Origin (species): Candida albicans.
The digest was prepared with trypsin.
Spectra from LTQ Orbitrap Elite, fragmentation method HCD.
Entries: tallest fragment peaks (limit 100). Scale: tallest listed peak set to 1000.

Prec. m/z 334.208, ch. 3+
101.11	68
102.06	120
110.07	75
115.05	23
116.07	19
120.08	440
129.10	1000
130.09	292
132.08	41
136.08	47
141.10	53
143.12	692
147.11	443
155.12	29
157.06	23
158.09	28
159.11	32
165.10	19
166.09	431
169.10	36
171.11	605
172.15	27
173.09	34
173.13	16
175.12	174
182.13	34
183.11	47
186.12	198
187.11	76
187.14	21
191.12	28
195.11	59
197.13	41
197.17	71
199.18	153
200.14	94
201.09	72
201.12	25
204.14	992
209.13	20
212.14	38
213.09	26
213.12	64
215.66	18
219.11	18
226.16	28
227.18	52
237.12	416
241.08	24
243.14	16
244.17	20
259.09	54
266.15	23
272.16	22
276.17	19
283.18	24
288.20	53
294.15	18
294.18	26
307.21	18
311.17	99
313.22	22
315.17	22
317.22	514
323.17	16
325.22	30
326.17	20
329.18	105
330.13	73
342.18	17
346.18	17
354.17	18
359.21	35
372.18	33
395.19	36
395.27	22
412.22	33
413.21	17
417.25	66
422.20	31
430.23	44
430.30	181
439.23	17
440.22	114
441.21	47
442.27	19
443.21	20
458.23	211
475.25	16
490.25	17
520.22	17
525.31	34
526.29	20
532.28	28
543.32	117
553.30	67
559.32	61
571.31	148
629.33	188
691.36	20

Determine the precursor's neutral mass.
999.602 Da = 3 × (m/z − 1.00728).

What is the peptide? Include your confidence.
KAEEILLGK - 99%

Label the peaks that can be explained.
101.11 a1; 102.06 Imm-E; 129.10 y1-18; 130.09 y1-17; 147.11 y1; 159.11 y3^2; 172.15 a2; 182.13 b2-18; 183.11 b2-17; 186.12 y2-18; 187.11 y2-17; 200.14 b2; 204.14 y2; 215.66 y4^2; 311.17 b3-18; 317.22 y3; 329.18 b3; 330.13 AEE internal; 354.17 EEI-18 internal; 372.18 EEI internal; 430.23 a4; 430.30 y4; 440.22 b4-18; 443.21 AEEI internal; 458.23 b4; 543.32 a5; 553.30 b5-18; 571.31 b5

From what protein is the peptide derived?
Aspartate transaminase (AAT1, A0A1D8PHC9), residues 79 to 87.